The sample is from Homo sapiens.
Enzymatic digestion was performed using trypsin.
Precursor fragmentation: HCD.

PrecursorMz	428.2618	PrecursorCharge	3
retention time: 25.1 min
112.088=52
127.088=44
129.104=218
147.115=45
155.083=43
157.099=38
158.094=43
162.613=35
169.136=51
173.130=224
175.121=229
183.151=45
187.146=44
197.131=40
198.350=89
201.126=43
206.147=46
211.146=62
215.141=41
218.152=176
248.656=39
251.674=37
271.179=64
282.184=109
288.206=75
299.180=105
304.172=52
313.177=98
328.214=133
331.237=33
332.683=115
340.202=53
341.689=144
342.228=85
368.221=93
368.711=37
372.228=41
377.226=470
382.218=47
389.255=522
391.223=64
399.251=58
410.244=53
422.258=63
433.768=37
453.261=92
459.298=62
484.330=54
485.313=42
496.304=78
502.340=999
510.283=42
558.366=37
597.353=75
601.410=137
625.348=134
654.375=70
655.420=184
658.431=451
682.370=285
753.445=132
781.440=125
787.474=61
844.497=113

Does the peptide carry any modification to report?
No, none to report.

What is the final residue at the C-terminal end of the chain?
R, arginine.

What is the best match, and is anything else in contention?
RKGPGEGVLTLR - 0.99

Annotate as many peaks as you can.
112.088 imm. R-NH3, 127.088 int. GP-CO, 129.104 int. GV-CO, 155.083 int. GP, 157.099 int. GV, 158.094 y1-NH3, 162.613 b3-H2O 2+, 175.121 y1, 187.146 int. LT-CO, 197.131 int. LT-H2O, 215.141 int. LT, 248.656 b5 2+, 251.674 y4 2+, 271.179 y2-NH3, 288.206 y2, 304.172 b6-H2O 2+, 313.177 b6 2+, 332.683 b7-H2O 2+, 340.202 int. KGPG, 341.689 b7 2+, 342.228 b3, 372.228 y3-NH3, 382.218 b8-H2O 2+, 389.255 y3, 391.223 b8 2+, 422.258 p-H2O 3+, 484.330 y4-H2O, 485.313 y4-NH3, 496.304 b5, 502.340 y4, 597.353 a6, 601.410 y5, 625.348 b6, 654.375 a7, 658.431 y6, 682.370 b7, 753.445 a8, 781.440 b8, 787.474 y7, 844.497 y8